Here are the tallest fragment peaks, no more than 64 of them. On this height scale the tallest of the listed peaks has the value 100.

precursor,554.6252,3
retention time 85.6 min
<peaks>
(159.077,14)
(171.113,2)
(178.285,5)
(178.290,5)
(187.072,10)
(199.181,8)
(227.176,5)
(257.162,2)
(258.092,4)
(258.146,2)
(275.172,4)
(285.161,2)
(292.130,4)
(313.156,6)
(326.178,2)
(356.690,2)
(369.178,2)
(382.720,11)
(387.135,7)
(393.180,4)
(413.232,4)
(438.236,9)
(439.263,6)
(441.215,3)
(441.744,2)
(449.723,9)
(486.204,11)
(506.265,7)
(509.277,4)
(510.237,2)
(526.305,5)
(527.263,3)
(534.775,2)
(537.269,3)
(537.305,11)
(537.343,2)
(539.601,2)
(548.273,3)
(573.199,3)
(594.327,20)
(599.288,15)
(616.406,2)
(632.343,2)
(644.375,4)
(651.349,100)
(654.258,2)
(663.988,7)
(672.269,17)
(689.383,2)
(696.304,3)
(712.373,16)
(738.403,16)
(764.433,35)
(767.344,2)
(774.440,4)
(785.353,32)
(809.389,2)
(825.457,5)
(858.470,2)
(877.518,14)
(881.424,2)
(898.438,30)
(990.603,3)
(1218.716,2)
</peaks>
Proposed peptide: DAPC(cam)EVILLGGVYQK (confidence 0.99)
Modified residues: carbamidomethylation on C4
Elemental formula: C74H120N18O23S
Calculated monoisotopic mass: 1660.8494 Da
Bonds covered: 11 of 14
Protein: Uncharacterized HTH-type transcriptional regulator YciT (yciT, P76034)
Protein's organism: Escherichia coli
Order not shown by the fragments: D1-A2, P3-C4, Q14-K15
Assigned peaks: [(651.349, "y6+"), (764.433, "y7+"), (785.353, "b7+"), (898.438, "b8+"), (594.327, "y5+"), (672.269, "b6+"), (738.403, "y13++"), (712.373, "PC(cam)EVIL internal"), (599.288, "PC(cam)EVI internal"), (877.518, "y8+"), (159.077, "a2+"), (486.204, "PC(cam)EV internal"), (537.305, "y4+"), (382.720, "y7++"), (187.072, "b2+"), (438.236, "y3+"), (199.181, "IL-CO internal"), (387.135, "PC(cam)E internal"), (439.263, "y8++"), (227.176, "IL internal"), (292.130, "YQ internal"), (275.172, "y2+"), (258.092, "PC(cam) internal"), (573.199, "b5+"), (990.603, "y9+"), (767.344, "b7-H2O+"), (258.146, "y2-NH3+"), (654.258, "b6-H2O+"), (326.178, "y6++"), (171.113, "LG internal"), (1218.716, "y11+"), (257.162, "y2-H2O+")]

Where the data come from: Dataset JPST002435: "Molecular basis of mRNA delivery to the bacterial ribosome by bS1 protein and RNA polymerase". Species: Escherichia coli. The study examines how the 30S ribosomal subunit is recruited to mRNAs by ribosomal protein bS1 and RNA polymerase, combining cryo-EM, single-molecule fluorescence and whole-cell cross-linking mass spectrometry. These runs are peptide size-exclusion fractions of one cross-linked E. coli sample enriched by RNA polymerase (RpoB) pull-down, each injected once or twice. Sample details: fraction: peptide SEC fraction 10. The proteins had been digested by trypsin. Instrument and fragmentation method: Orbitrap Fusion Lumos, HCD.